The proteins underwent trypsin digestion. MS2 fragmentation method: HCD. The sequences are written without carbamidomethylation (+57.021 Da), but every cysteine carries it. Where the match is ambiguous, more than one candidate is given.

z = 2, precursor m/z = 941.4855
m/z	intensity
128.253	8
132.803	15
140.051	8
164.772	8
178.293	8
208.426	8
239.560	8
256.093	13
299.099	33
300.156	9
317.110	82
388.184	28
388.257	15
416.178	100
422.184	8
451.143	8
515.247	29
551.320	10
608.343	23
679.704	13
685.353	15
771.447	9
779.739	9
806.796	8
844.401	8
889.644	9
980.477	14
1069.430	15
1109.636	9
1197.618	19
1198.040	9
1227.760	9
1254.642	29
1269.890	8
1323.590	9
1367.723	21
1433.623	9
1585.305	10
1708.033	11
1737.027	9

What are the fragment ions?
b3-18	299.10
int(LEG)	300.16
b3	317.11
a4	388.18
y3	388.26
b4	416.18
b5	515.25
y4	551.32
y5	608.34
b7	685.35
y10	1197.62
y11	1254.64
y12	1367.72

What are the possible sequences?
(+43.01)-ASDVVLGFAELEGYLQK (prob. 0.99)

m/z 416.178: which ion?
At m/z 416.178: b4, corresponding to the first 4 residues (ASDV), charge 1+.

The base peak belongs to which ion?
The ion b4 gives the peak at m/z 416.178; it corresponds to the first 4 residues (ASDV), charge 1+.